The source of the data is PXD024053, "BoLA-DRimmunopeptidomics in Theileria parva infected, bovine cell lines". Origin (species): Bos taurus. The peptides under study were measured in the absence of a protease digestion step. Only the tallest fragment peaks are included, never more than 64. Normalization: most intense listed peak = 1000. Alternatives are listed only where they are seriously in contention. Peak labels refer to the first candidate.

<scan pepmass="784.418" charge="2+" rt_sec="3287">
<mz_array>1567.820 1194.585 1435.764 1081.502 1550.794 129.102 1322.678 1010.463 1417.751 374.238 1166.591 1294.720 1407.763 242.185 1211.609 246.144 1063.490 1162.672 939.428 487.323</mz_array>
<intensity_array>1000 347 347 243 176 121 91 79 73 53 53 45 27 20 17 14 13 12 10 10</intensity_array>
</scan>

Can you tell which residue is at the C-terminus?
Asparagine [N].

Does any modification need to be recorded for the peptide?
No.

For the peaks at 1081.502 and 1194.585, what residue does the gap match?
They sit 113.083 apart, and that matches leucine or isoleucine (L/I) (residue mass 113.084).

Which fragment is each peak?
246.144 (y2); 374.238 (y3); 487.323 (y4); 1294.720 (y12); 939.428 (b9); 1010.463 (b10); 1081.502 (b11); 1194.585 (b12); 1322.678 (b13); 1435.764 (b14); 1063.490 (b11-H2O); 1417.751 (b14-H2O); 1166.591 (a12); 1407.763 (a14); 1567.820 (precursor); 242.185 (IK internal)

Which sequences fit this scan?
ASDGRFASFAAIKIN
Certainty: 99%
Lower-ranked matches: -

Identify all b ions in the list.
b9, b10, b11, b12, b13 and b14.